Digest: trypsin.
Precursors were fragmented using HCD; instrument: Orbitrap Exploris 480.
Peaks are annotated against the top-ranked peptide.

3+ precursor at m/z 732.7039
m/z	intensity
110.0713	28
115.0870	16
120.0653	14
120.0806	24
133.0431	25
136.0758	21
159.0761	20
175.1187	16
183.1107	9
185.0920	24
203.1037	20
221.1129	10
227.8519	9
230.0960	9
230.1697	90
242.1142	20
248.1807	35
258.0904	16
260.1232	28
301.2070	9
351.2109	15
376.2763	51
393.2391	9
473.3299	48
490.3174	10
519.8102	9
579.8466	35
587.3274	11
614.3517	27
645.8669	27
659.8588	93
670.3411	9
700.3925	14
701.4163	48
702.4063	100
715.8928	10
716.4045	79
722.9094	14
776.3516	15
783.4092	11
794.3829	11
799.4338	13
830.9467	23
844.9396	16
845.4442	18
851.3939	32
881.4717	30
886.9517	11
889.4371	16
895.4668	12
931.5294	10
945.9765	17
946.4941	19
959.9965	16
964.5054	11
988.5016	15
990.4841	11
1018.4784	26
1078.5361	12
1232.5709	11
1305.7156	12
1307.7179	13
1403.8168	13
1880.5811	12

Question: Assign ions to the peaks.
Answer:
mz,ion
120.0653,y1+ +T
221.1129,y2+ +T
393.2391,b1+ +[TMT6plex]-Y
579.8466,b8++
659.8588,b9++ +C[Carbamidomethyl]
716.4045,b10++ +L
844.9396,b12++ +PC[Carbamidomethyl]
895.4668,b13++ +T
959.9965,b14++ +E
988.5016,b15++ +G
203.1037,y2-H2O+
260.1232,y3-H2O+
931.5294,b6-NH3+
886.9517,b13-NH3++
133.0431,imm(C(cam))
136.0758,imm(Y)
230.1697,intact tag
845.4442,b12++ 13C

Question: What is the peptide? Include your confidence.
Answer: [TMT6plex]-YGQTIRPIC[Carbamidomethyl]LPC[Carbamidomethyl]TEGTT
Match probability: 99%

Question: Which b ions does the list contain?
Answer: b1, b8, b9, b10, b12, b13, b14 and b15.

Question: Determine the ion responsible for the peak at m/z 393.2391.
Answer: m/z 393.2391 represents b1+, namely the first residue (Y), charge 1+.

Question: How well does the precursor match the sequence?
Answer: Calculated m/z: 732.7045; error: -0.9 ppm.

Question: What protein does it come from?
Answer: Complement factor B (CFB, P00751), residues 588 to 604.